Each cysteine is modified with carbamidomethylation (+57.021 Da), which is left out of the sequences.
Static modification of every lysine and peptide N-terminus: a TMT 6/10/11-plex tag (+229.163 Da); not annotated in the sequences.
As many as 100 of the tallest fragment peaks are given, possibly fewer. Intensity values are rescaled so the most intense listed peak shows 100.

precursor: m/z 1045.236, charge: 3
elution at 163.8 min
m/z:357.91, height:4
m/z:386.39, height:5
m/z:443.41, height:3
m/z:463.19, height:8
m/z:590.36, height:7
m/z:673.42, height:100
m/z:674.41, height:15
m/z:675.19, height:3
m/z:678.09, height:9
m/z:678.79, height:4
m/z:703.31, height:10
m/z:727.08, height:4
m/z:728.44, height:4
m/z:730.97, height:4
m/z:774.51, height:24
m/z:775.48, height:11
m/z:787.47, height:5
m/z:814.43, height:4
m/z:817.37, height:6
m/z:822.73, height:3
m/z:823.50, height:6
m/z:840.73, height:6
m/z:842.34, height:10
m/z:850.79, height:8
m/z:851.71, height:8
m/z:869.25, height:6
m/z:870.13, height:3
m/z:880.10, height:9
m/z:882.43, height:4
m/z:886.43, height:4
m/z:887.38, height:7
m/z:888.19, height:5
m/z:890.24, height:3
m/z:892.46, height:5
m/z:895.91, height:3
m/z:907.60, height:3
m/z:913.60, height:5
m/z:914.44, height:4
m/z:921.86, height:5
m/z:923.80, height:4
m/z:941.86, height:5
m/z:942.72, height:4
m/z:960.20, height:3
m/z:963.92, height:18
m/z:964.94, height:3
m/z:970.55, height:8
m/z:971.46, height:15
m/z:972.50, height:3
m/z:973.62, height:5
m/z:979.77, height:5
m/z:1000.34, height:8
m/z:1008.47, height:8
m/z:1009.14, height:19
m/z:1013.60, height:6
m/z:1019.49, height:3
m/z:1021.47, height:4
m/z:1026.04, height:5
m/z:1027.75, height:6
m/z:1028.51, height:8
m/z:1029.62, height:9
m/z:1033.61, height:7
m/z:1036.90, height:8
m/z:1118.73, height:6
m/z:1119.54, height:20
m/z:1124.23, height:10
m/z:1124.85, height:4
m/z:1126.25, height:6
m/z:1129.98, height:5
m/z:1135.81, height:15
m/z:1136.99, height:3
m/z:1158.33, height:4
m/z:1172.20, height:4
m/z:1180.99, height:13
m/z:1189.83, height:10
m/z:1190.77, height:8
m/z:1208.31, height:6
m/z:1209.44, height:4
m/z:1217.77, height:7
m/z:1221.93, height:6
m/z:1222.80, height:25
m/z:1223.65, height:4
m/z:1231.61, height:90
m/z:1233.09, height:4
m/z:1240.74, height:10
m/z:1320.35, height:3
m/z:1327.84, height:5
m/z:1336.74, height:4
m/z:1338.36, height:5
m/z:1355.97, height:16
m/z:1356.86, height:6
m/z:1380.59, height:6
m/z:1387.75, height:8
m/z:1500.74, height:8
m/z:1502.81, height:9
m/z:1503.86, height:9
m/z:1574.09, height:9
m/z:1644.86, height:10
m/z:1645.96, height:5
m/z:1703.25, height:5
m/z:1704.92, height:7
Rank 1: QLSGLNWNNVFAAGGSVAACLTPLSK (prob. 99%)
Modifications: only the fixed ones
Formula: C134[13C]8H227N35[15N]2O40S
Theoretical neutral mass: 3132.6796 Da
Bonds covered: 13 of 25
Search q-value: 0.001
Source protein: Ankyrin repeat protein (PAPYR_10338, A0ABQ8U654)
Location: 110-135
Species: Paratrimastix pyriformis
Measured neutral mass: 3132.686 Da
Matched peaks: 443.41 a2, 463.19 y2, 673.42 y4, 674.41 y4 isotope, 728.44 b5, 774.51 y5, 775.48 y5 isotope, 842.34 b6 or b14-H2O++, 880.10 b15++, 890.24 y16++, 963.92 b17-H2O++, 1028.51 b7, 1029.62 y7-H2O, 1118.73 y8, 1124.23 b20++, 1180.99 b21++, 1189.83 y9, 1190.77 y9 isotope, 1231.61 b22++, 1355.97 b10, 1356.86 b10 isotope, 1502.81 b11, 1503.86 b11 isotope, 1574.09 b12, 1644.86 b13, 1645.96 b13 isotope

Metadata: Sampled organism(s): Paratrimastix pyriformis. Sample details: material: cells; tmt channels: differential centrifugation subcellular fractions (LOPIT). Protease for the digest: trypsin. Precursors were fragmented using CID; instrument: Orbitrap Fusion. Fragment m/z values are accurate only to about 0.5.